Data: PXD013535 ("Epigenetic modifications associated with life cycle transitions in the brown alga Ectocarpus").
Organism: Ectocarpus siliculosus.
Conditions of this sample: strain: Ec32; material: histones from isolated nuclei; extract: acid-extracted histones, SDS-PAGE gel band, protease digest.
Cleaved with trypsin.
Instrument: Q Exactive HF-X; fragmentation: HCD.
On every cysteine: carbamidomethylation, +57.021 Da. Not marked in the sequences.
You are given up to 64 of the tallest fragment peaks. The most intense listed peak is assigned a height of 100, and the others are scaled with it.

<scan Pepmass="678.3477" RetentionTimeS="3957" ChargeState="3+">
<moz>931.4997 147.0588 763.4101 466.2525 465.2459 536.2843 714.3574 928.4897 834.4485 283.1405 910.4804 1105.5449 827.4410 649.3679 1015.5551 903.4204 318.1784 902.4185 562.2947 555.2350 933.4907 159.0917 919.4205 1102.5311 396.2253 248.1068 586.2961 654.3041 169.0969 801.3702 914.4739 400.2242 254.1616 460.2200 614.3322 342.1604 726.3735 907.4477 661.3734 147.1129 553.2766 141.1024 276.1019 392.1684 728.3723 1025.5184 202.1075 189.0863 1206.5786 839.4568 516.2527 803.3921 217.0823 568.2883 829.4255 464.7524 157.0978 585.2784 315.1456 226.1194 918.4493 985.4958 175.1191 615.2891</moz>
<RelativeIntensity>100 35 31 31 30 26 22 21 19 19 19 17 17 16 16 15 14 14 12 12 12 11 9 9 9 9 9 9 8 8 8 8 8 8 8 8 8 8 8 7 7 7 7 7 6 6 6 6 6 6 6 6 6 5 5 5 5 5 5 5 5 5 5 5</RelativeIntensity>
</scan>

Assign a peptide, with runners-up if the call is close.
VGDK[+14.0157]WQLTCPANLAFGNK
Confidence in the match: 0.99

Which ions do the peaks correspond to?
int(PA-CO) 141.1024
y1 147.1129
b2 157.0978
immonium W 159.0917
int(PA) 169.0969
int(PAN) 283.1405
int(WQ) 315.1456
y3 318.1784
b4-H2O 396.2253
y4 465.2459
y9²⁺ 466.2525
y5 536.2843
int(PANLAF) 614.3322
y6 649.3679
b6 728.3723
y7 763.4101
y8 834.4485
y9-NH3 914.4739
y9 931.4997
b9 1102.5311

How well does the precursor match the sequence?
The expected m/z is 678.3473, making the error +0.6 ppm.

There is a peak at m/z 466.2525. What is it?
The ion observed at m/z 466.2525 is y9²⁺. It represents the last 9 residues (PANLAFGNK), charge 2+.

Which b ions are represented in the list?
b2, b6 and b9.

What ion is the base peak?
The ion at m/z 931.4997 is y9, corresponding to the last 9 residues (PANLAFGNK), charge 1+.